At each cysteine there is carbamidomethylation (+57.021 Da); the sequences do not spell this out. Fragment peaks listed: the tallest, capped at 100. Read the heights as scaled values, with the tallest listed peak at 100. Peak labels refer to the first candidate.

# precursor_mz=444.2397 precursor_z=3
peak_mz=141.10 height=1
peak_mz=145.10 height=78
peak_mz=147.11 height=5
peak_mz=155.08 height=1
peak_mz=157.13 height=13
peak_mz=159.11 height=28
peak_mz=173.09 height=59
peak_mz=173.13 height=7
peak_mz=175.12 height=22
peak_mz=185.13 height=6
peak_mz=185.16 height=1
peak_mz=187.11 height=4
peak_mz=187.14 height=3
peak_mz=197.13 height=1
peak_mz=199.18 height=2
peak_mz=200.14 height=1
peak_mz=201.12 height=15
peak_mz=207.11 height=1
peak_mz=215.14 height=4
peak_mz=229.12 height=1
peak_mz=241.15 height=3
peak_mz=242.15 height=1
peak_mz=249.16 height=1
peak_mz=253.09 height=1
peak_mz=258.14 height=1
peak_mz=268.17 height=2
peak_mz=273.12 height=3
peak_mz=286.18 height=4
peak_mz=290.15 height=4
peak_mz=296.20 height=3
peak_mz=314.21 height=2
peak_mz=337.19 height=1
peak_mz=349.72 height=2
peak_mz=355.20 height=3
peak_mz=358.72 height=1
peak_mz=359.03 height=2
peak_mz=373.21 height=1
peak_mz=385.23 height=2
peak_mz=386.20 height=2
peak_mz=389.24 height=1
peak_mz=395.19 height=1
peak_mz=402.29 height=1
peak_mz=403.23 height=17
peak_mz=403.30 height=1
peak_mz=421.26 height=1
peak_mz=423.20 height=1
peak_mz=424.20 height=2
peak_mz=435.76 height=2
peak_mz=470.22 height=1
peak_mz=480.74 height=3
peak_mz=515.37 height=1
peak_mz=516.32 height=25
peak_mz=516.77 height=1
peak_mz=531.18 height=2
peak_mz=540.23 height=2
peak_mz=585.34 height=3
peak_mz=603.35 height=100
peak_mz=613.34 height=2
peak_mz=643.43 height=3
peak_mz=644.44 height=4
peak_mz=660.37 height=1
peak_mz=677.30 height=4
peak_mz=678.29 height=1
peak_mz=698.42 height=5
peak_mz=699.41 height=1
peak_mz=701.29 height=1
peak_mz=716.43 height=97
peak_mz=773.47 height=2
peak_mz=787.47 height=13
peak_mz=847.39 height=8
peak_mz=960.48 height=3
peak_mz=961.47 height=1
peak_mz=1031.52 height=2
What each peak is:
* 147.11 = y1
* 540.23 = y4
* 677.30 = y5
* 847.39 = y7
* 424.20 = y7^2
* 960.48 = y8
* 480.74 = y8^2
* 1031.52 = y9
* 187.11 = b2
* 613.34 = y11-18^2
* 773.47 = b8-18
* 159.11 = a2
Match: SVLAIGIHDYDK (90%)
Monoisotopic mass: 1329.6929 Da | Bonds covered: 7 of 11 | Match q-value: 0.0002 | Residues whose order the peaks leave open: S1-V2, G6-I7, D9-D11
Likely co-fragmented peptide: TALSLIDR (2+, m/z 444.76): b2 173.09, y1 175.12, b3 286.18, y2 290.15, y3 403.23, y4 516.32, y5 603.35, y6 716.43, y7 787.47

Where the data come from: Digestion of the proteins employed trypsin. The fragments were produced by HCD.